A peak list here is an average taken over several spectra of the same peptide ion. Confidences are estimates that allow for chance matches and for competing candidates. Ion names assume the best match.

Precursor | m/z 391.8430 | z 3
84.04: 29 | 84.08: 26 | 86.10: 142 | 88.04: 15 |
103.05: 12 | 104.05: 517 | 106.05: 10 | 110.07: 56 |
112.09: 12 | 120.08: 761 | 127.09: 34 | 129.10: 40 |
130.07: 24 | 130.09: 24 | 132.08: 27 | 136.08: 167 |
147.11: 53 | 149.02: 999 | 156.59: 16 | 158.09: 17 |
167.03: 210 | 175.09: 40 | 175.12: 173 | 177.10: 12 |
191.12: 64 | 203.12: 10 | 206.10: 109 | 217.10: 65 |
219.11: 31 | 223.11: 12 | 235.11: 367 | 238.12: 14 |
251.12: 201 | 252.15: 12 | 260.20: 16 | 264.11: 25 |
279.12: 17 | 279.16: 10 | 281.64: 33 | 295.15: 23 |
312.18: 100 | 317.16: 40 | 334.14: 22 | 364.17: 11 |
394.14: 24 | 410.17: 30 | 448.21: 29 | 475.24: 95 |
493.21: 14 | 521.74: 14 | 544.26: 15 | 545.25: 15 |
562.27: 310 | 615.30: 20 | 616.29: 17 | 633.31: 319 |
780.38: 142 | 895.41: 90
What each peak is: 120.08 is F immonium | 104.05 is M immonium | 633.31 is y5 | 562.27 is y4 | 251.12 is a2 | 175.12 is y1 | 136.08 is Y immonium | 780.38 is y6 | 312.18 is y2 | 475.24 is y3 | 895.41 is y7 | 191.12 is int FA-28 | 110.07 is H immonium | 317.16 is y5^2 | 281.64 is y4^2 | 219.11 is int FA | 410.17 is int FDF | 448.21 is y7^2 | 394.14 is b3 | 295.15 is y2-17 | 334.14 is int DFA | 615.30 is y5-18 | 616.29 is y5-17 | 158.09 is y1-17 | 279.12 is b2 | 156.59 is y2^2 | 545.25 is y4-17 | 88.04 is D immonium | 544.26 is y4-18 | 238.12 is y3^2 | 521.74 is y8^2 | 112.09 is R-17 immonium
Suggested sequence: MFDFASYHR 0.99
Modified residues: none
Formula: C54H72N14O14S
Calculated mass: 1172.5073 Da
Backbone bonds with an ion: 8 of 8
From protein: Putative xanthine dehydrogenase FAD-binding subunit XdhB (xdhB, Q46800)
Location: 1-9
Order taken from the database: none

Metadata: Sample: Escherichia coli. Fragmentation was done with HCD.